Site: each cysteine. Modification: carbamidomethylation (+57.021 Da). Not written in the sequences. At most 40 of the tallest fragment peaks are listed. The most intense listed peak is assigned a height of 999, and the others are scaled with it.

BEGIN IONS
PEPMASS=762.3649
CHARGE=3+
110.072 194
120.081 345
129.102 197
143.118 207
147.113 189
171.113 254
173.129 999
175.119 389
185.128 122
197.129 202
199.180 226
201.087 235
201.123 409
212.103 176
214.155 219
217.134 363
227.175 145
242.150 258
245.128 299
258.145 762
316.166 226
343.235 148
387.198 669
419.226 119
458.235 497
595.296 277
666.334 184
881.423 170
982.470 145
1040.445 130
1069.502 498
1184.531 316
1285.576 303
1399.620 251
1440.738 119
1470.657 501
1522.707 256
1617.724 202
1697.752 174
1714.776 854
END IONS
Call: SIGLAEPFANTDSTSQAHAPDR
Assignment confidence: secure
Alternative assignments: none found
Modifications: none; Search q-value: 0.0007; Measured neutral mass: 2284.073 Da
Peak labels:
110.072 H immonium
120.081 F immonium
143.118 internal IG-CO
171.113 internal IG
173.129 a2
175.119 y1
185.128 internal LA
201.087 internal AE
201.123 b2
217.134 internal PF-CO
242.150 internal GLA
245.128 internal PF
258.145 b3
316.166 internal PFA
387.198 y3
458.235 y4
595.296 y5
666.334 y6
881.423 y8
982.470 y9
1069.502 y10
1184.531 y11
1285.576 y12
1399.620 y13
1470.657 y14
1617.724 y15
1697.752 y16-NH3
1714.776 y16

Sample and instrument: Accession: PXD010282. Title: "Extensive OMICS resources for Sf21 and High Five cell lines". Species listed for the study: Spodoptera frugiperda and Trichoplusia ni. Sample conditions: strain: Sf21; material: cells; extract: tryptic peptides, high pH reversed-phase prefractionated; method: MaxQuant Andromeda peak list, HCD FTMS. Peptides were produced with trypsin as the protease. Peaks come from MaxQuant's processed lists, in which most multiply charged fragments are given as 1+.